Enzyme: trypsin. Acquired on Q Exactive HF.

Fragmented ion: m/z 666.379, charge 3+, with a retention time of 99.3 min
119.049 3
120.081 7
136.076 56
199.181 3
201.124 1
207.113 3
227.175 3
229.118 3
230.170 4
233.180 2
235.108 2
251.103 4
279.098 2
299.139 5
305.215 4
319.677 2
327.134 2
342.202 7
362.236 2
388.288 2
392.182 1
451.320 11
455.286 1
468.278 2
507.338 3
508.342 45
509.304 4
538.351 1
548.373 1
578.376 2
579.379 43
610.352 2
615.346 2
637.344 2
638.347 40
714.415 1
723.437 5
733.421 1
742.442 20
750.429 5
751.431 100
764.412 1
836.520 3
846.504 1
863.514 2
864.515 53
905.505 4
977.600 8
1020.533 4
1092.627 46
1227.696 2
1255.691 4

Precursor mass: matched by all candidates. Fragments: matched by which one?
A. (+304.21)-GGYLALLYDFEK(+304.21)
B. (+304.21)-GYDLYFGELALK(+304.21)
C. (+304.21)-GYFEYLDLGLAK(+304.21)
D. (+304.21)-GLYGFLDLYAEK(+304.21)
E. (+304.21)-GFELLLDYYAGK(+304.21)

E = (+304.21)-GFELLLDYYAGK(+304.21). Matches among the b and y ions: 2 for A, 2 for B, 2 for C, 2 for D and 14 for E.

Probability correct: 0.99
Explained peaks:
- y1, 451.320
- y2, 508.342
- y3, 579.379
- y4, 742.442
- y5, 905.505
- y6, 1020.533
- b1, 362.236
- b2, 509.304
- b3, 638.347
- b4, 751.431
- b5, 864.515
- b6, 977.600
- b7, 1092.627
- b8, 1255.691
- y8-NH3²⁺, 615.346
- b4-H2O, 733.421
- b5-H2O, 846.504
- a3, 610.352
- a4, 723.437
- a5, 836.520
- a8, 1227.696
- int. LL-CO, 199.181
- int. LD-CO, 201.124
- int. YA-CO, 207.113
- int. LL, 227.175
- int. LD, 229.118
- int. YA, 235.108
- int. DY-CO, 251.103
- int. DY, 279.098
- int. YY-CO, 299.139
- int. YY, 327.134
- int. LLD, 342.202
- int. LDY, 392.182
- int. LLLD, 455.286
- immonium F, 120.081
- immonium Y, 136.076
- intact tag, 305.215